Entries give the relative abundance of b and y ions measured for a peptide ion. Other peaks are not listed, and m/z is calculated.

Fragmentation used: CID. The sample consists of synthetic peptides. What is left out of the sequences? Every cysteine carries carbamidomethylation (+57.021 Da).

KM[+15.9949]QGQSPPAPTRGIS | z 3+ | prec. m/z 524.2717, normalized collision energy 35
<peaks>
219.1339(1) [y2]
231.1125(1) [b4(2+)]
267.1557(1) [y5(2+)]
276.1376(6) [b2]
276.1554(6) [y3]
295.1418(3) [b5(2+)]
315.6821(106) [y6(2+)]
338.6578(29) [b6(2+)]
351.2007(1) [y7(2+)]
387.1842(93) [b7(2+)]
399.7271(31) [y8(2+)]
404.1962(7) [b3]
432.2565(2) [y4]
435.7105(30) [b8(2+)]
448.2534(1000) [y9(2+)]
461.2177(4) [b4]
471.2291(171) [b9(2+)]
491.7694(112) [y10(2+)]
533.3042(7) [y5]
555.7988(3) [y11(2+)]
570.2793(3) [b11(2+)]
584.3094(7) [y12(2+)]
589.2762(73) [b5]
630.3569(272) [y6]
648.3299(22) [b12(2+)]
648.3387(22) [y13(2+)]
676.3083(409) [b6]
701.3940(33) [y7]
721.8564(4) [y14(2+)]
733.3826(240) [b14(2+)]
773.3610(9) [b7]
798.4468(194) [y8]
895.4996(23) [y9]
941.4509(29) [b9]
982.5316(3) [y10]
</peaks>

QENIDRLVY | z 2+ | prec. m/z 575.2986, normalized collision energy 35
<peaks>
182.0812(102) [y1]
258.1085(23) [b2]
281.1496(54) [y2]
372.1514(10) [b3]
378.6854(9) [b6(2+)]
389.7265(1) [y6(2+)]
394.2336(9) [y3]
435.2274(204) [b7(2+)]
446.7480(6) [y7(2+)]
484.7616(1000) [b8(2+)]
485.2354(1000) [b4]
550.3348(38) [y4]
600.2624(9) [b5]
665.3617(104) [y5]
756.3635(20) [b6]
778.4457(27) [y6]
869.4476(110) [b7]
892.4887(64) [y7]
968.5160(108) [b8]
1021.5313(1) [y8]
</peaks>

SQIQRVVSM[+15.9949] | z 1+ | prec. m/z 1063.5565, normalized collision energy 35
<peaks>
329.1819(4) [b3]
352.1537(6) [y3]
451.2221(16) [y4]
457.2405(30) [b4]
607.3232(60) [y5]
613.3416(378) [b5]
712.4100(220) [b6]
735.3818(34) [y6]
811.4785(217) [b7]
848.4658(22) [y7]
898.5105(1000) [b8]
</peaks>

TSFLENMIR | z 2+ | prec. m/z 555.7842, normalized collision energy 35
<peaks>
175.1190(110) [y1]
189.0870(124) [b2]
267.1469(1) [y4(2+)]
288.2030(194) [y2]
331.6682(2) [y5(2+)]
336.1554(218) [b3]
388.2102(13) [y6(2+)]
419.2435(116) [y3]
449.2395(193) [b4]
461.7444(989) [y7(2+)]
505.2604(83) [y8(2+)]
533.2864(512) [y4]
578.2820(95) [b5]
662.3290(1000) [y5]
692.3250(32) [b6]
775.4131(748) [y6]
823.3655(77) [b7]
922.4815(734) [y7]
936.4495(104) [b8]
1009.5135(20) [y8]
</peaks>

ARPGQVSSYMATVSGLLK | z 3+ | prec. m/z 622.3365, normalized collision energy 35
<peaks>
187.1441(15) [y3(2+)]
228.1455(65) [b2]
259.1708(12) [y5(2+)]
260.1969(25) [y2]
305.1770(19) [b6(2+)]
325.1983(13) [b3]
348.6930(74) [b7(2+)]
359.2289(30) [y7(2+)]
373.2809(17) [y3]
382.2197(19) [b4]
392.2090(107) [b8(2+)]
394.7475(24) [y8(2+)]
430.3024(278) [y4]
460.2677(74) [y9(2+)]
473.7407(509) [b9(2+)]
510.2783(59) [b5]
517.3344(344) [y5]
539.2609(1000) [b10(2+)]
541.7994(250) [y10(2+)]
574.7795(851) [b11(2+)]
585.3154(203) [y11(2+)]
609.3467(180) [b6]
616.4028(259) [y6]
674.8375(366) [b13(2+)]
678.3656(49) [y13(2+)]
696.3787(120) [b7]
717.4505(467) [y7]
718.3536(510) [b14(2+)]
742.3949(28) [y14(2+)]
746.8643(84) [b15(2+)]
770.9056(104) [y15(2+)]
783.4108(132) [b8]
788.4876(522) [y8]
803.4063(210) [b16(2+)]
859.9484(294) [b17(2+)]
897.4825(6) [y17(2+)]
919.5281(251) [y9]
946.4741(104) [b9]
1077.5146(17) [b10]
1082.5914(69) [y10]
1148.5518(19) [b11]
1169.6234(47) [y11]
1256.6555(12) [y12]
</peaks>

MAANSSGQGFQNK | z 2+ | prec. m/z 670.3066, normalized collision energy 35
<peaks>
203.0849(60) [b2]
261.1557(193) [y2]
274.1220(181) [b3]
361.1850(43) [y6(2+)]
388.1649(190) [b4]
389.2143(264) [y3]
433.2118(7) [y8(2+)]
475.1969(173) [b5]
533.7493(124) [y10(2+)]
536.2827(214) [y4]
562.2289(122) [b6]
569.2678(983) [y11(2+)]
593.3042(838) [y5]
604.7864(268) [y12(2+)]
619.2504(36) [b7]
721.3628(194) [y6]
747.3090(188) [b8]
778.3842(870) [y7]
804.3305(74) [b9]
865.4163(1000) [y8]
951.3989(238) [b10]
952.4483(917) [y9]
1066.4912(507) [y10]
1079.4575(239) [b11]
1137.5283(294) [y11]
1193.5004(142) [b12]
1208.5654(55) [y12]
</peaks>

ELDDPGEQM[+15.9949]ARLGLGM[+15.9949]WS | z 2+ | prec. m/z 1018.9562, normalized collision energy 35
<peaks>
292.1292(9) [y2]
358.1609(7) [b3]
439.1646(9) [y3]
473.1878(14) [b4]
496.1860(39) [y4]
570.2406(24) [b5]
577.2783(6) [y10(2+)]
609.2701(41) [y5]
627.2620(26) [b6]
641.3076(9) [y11(2+)]
666.2916(104) [y6]
686.3141(25) [b12(2+)]
705.8289(13) [y12(2+)]
734.3396(35) [y13(2+)]
756.3046(58) [b7]
771.3669(24) [b14(2+)]
779.3756(116) [y7]
782.8660(1000) [y14(2+)]
840.3795(146) [y15(2+)]
873.3953(164) [b16(2+)]
884.3632(48) [b8]
897.8929(53) [y16(2+)]
935.4767(174) [y8]
954.4349(24) [y17(2+)]
966.4349(266) [b17(2+)]
1006.5139(62) [y9]
1031.3986(15) [b9]
1102.4358(73) [b10]
1153.5493(73) [y10]
1258.5369(67) [b11]
1281.6078(98) [y11]
1371.6208(93) [b12]
1410.6504(36) [y12]
1428.6423(34) [b13]
1467.6719(13) [y13]
1541.7264(69) [b14]
1564.7246(49) [y14]
1598.7479(11) [b15]
1679.7516(5) [y15]
1745.7833(9) [b16]
1794.7786(5) [y16]
</peaks>

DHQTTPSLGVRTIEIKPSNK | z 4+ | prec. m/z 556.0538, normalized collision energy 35
<peaks>
191.0795(19) [b3(2+)]
191.7833(10) [y5(3+)]
223.1239(26) [y4(2+)]
229.4780(85) [y6(3+)]
241.6033(19) [b4(2+)]
253.0931(521) [b2]
261.1557(46) [y2]
272.4922(13) [y7(3+)]
287.1714(57) [y5(2+)]
292.1272(10) [b5(2+)]
310.1869(21) [y8(3+)]
343.7134(596) [y6(2+)]
343.8695(596) [y9(3+)]
348.1878(46) [y3]
381.1517(175) [b3]
384.1696(32) [b7(2+)]
398.2072(29) [b11(3+)]
408.2347(30) [y7(2+)]
428.9260(47) [y11(3+)]
431.8897(39) [b12(3+)]
445.2405(789) [y4]
447.9331(37) [y12(3+)]
464.7767(60) [y8(2+)]
469.2223(153) [b9(2+)]
482.1994(178) [b4]
485.6278(183) [y13(3+)]
512.5986(211) [b14(3+)]
514.6385(105) [y14(3+)]
515.3006(99) [y9(2+)]
518.7565(123) [b10(2+)]
550.2933(48) [b15(3+)]
573.3355(100) [y5]
580.6720(164) [y16(3+)]
583.2471(182) [b5]
593.3511(148) [y10(2+)]
614.3546(314) [y17(3+)]
625.3425(175) [b17(3+)]
642.8853(161) [y11(2+)]
647.3309(84) [b12(2+)]
654.3532(237) [b18(3+)]
671.3961(755) [y12(2+)]
680.2998(107) [b6]
686.4196(188) [y6]
692.3675(369) [b19(3+)]
703.8730(197) [b13(2+)]
727.9381(264) [y13(2+)]
767.3318(116) [b7]
768.3943(1000) [b14(2+)]
771.4541(273) [y14(2+)]
819.9805(669) [y15(2+)]
824.9363(353) [b15(2+)]
870.5043(63) [y16(2+)]
880.4159(28) [b8]
888.9838(16) [b16(2+)]
921.0282(39) [y17(2+)]
928.5462(15) [y8]
937.4374(28) [b9]
937.5101(28) [b17(2+)]
1029.5939(6) [y9]
1036.5059(8) [b10]
1038.0476(4) [b19(2+)]
1053.5869(3) [y19(2+)]
1192.6069(1) [b11]
1284.7634(3) [y11]
</peaks>

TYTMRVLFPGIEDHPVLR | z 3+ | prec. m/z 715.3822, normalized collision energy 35
<peaks>
242.6657(28) [y4(2+)]
265.1183(34) [b2]
288.2030(59) [y2]
311.1952(165) [y5(2+)]
327.1574(13) [b5(2+)]
366.1660(25) [b3]
368.7086(113) [y6(2+)]
376.6916(11) [b6(2+)]
387.2714(71) [y3]
433.2299(86) [y7(2+)]
433.2336(86) [b7(2+)]
484.3242(1000) [y4]
489.7720(70) [y8(2+)]
506.7679(28) [b8(2+)]
518.2827(95) [y9(2+)]
555.2943(24) [b9(2+)]
566.8091(818) [y10(2+)]
583.8050(61) [b10(2+)]
621.3831(633) [y5]
640.3433(402) [y11(2+)]
640.3470(402) [b11(2+)]
653.3076(94) [b5]
736.4100(253) [y6]
746.4196(28) [y13(2+)]
752.3760(133) [b6]
762.3818(26) [b13(2+)]
824.4701(16) [y14(2+)]
830.9113(206) [b14(2+)]
865.4526(861) [y7]
865.4600(861) [b7]
879.4376(29) [b15(2+)]
928.9718(66) [b16(2+)]
940.5142(562) [y16(2+)]
978.5367(92) [y8]
985.5139(216) [b17(2+)]
1012.5284(969) [b8]
1022.0458(30) [y17(2+)]
1035.5582(139) [y9]
1109.5812(12) [b9]
1132.6110(305) [y10]
1166.6027(209) [b10]
1279.6793(135) [y11]
1279.6868(135) [b11]
1392.7634(4) [y12]
1408.7294(68) [b12]
1491.8318(1) [y13]
1523.7562(137) [b13]
1660.8152(1) [b14]
</peaks>

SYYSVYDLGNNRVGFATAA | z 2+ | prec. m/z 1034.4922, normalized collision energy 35
<peaks>
333.1768(62) [y4]
414.1660(43) [b3]
453.7432(13) [y9(2+)]
480.2453(76) [y5]
501.1980(75) [b4]
537.2667(237) [y6]
539.2755(11) [y11(2+)]
600.2664(117) [b5]
636.3351(230) [y7]
653.3309(20) [y13(2+)]
716.8282(24) [b12(2+)]
734.8626(44) [y14(2+)]
763.3297(124) [b6]
766.3624(57) [b13(2+)]
784.3968(38) [y15(2+)]
792.4363(375) [y8]
794.8732(42) [b14(2+)]
827.9128(72) [y16(2+)]
868.4073(159) [b15(2+)]
878.3567(232) [b7]
903.9259(468) [b16(2+)]
906.4792(274) [y9]
909.4445(141) [y17(2+)]
954.4498(746) [b17(2+)]
989.9683(449) [b18(2+)]
990.9761(503) [y18(2+)]
991.4407(243) [b8]
1020.5221(263) [y10]
1048.4622(55) [b9]
1077.5436(1000) [y11]
1162.5051(107) [b10]
1190.6277(412) [y12]
1276.5481(76) [b11]
1305.6545(496) [y13]
1432.6492(624) [b12]
1468.7179(690) [y14]
1531.7175(840) [b13]
1567.7864(98) [y15]
1588.7390(178) [b14]
1654.8184(78) [y16]
1735.8075(212) [b15]
1806.8446(96) [b16]
1817.8817(8) [y17]
1907.8922(4) [b17]
</peaks>

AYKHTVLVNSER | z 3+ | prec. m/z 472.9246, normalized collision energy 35
<peaks>
175.1190(42) [y1]
196.1004(3) [y3(2+)]
235.1077(80) [b2]
253.1219(14) [y4(2+)]
301.1583(51) [b5(2+)]
302.6561(86) [y5(2+)]
304.1616(27) [y2]
350.6925(470) [b6(2+)]
359.1981(149) [y6(2+)]
363.2027(11) [b3]
391.1936(221) [y3]
407.2345(354) [b7(2+)]
408.7323(22) [y7(2+)]
456.7687(435) [b8(2+)]
459.2562(27) [y8(2+)]
500.2616(30) [b4]
505.2365(1000) [y4]
513.7902(67) [b9(2+)]
527.7856(83) [y9(2+)]
557.3062(24) [b10(2+)]
591.8331(222) [y10(2+)]
601.3093(81) [b5]
604.3049(637) [y5]
621.8275(50) [b11(2+)]
673.3647(32) [y11(2+)]
700.3777(213) [b6]
717.3890(838) [y6]
813.4617(88) [b7]
816.4574(25) [y7]
912.5302(21) [b8]
917.5051(5) [y8]
1026.5731(1) [b9]
1054.5640(3) [y9]
</peaks>